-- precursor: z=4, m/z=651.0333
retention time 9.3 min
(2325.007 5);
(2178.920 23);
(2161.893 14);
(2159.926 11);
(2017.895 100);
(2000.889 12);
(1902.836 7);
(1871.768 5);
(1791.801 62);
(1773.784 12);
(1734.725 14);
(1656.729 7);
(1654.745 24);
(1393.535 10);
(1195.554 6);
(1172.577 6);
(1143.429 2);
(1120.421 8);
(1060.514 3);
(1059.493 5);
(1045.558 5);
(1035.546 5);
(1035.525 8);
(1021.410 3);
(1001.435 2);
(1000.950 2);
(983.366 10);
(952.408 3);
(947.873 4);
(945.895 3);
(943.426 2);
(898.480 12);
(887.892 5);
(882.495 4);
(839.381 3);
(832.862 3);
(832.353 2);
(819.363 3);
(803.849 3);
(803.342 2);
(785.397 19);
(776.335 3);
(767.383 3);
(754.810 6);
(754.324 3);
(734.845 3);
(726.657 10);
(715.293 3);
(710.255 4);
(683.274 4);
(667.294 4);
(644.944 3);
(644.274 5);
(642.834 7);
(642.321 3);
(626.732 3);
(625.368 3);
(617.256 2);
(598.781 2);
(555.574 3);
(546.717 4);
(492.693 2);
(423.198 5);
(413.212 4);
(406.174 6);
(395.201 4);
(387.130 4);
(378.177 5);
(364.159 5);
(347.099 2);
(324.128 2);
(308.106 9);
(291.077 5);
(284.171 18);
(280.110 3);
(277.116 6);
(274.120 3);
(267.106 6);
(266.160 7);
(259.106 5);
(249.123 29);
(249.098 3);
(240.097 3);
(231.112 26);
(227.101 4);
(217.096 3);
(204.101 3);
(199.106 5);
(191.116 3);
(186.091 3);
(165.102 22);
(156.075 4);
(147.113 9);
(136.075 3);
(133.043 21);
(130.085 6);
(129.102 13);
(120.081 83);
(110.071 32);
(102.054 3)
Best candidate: EFFC(+57.02)PEHGEC(+57.02)IC(+57.02)HIC(+57.02)LVEHK (0.99)
Modified residues: carbamidomethylation on C4, carbamidomethylation on C10, carbamidomethylation on C12 and carbamidomethylation on C15
Calculated monoisotopic mass: 2600.1069 Da
Error: -1.1 ppm
Cleavages seen: 14 of 19
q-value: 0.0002
Stretches of unproven order: E1-F2, P5-E6, G8-E9, C10-I11, L16-V17
Ions assigned: 147.113 is y1, 284.171 is y2, 413.212 is y3, 625.368 is y5, 785.397 is y6, 898.480 is y7, 1035.546 is y8, 1195.554 is y9, 734.845 is y11^2, 1654.745 is y13, 1791.801 is y14, 2017.895 is y16, 726.657 is y17^3, 2325.007 is y18, 277.116 is b2, 129.102 is y1-H2O, 130.085 is y1-NH3, 266.160 is y2-H2O, 395.201 is y3-H2O, 767.383 is y6-H2O, 819.363 is y13-NH3^2, 1773.784 is y14-H2O, 887.892 is y14-NH3^2, 1902.836 is y15-H2O, 952.408 is y15-NH3^2, 2000.889 is y16-NH3, 1000.950 is y16-NH3^2, 2159.926 is y17-H2O, 259.106 is b2-H2O, 406.174 is b3-H2O, 102.054 is a1, 249.123 is a2, 199.106 is internal-PE-CO, 227.101 is internal-PE, 249.098 is internal-EH-H2O, 267.106 is internal-EH, 274.120 is internal-C(+57.02)I, 280.110 is internal-FC(+57.02)-CO, 308.106 is internal-FC(+57.02), 324.128 is internal-EHG, 347.099 is internal-GEC(+57.02), 364.159 is internal-PEH, 387.130 is internal-C(+57.02)PE, 710.255 is internal-PEHGEC(+57.02), 110.071 is imm(H), 120.081 is imm(F), 133.043 is imm(C(cam))

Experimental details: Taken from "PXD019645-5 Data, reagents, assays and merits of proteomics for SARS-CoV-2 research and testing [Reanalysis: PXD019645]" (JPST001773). The protein sample was treated with trypsin for digestion. Which instrument? Orbitrap Fusion Lumos.